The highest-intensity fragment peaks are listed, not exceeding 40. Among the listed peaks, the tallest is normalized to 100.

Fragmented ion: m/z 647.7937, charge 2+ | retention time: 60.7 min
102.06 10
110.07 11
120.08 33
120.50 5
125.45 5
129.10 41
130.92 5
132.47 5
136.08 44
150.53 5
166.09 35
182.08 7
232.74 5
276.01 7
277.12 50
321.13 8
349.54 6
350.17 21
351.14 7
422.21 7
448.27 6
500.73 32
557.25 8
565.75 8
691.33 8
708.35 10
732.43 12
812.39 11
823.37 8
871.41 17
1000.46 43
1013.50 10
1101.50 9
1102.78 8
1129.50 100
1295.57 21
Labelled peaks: y1 (166.09) | b3 (448.27) | b5 (708.35) | b6 (871.41) | b7 (1000.46) | b7++ (500.73) | b8 (1129.50) | y2-H2O (277.12) | a8 (1101.50) | imm E (102.06) | imm F (120.08) | imm Y (136.08)
Best candidate: KYREMYEEF 0.99
Formula: C59H83N13O18S; Calculated monoisotopic mass: 1293.5700 Da; Backbone bonds with an ion: 5 of 8; Protein: Exosome RNA helicase MTR4 (MTREX, P42285); Organism: Homo sapiens; Neutral mass: 1293.573 Da; Residues the ladder does not order: K1-R3, E4-M5

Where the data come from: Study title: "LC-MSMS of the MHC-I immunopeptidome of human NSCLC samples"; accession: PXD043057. Sample: Homo sapiens. Was there a digestion step? No, the peptides were measured without protease treatment. Analysis was carried out on orbitrap.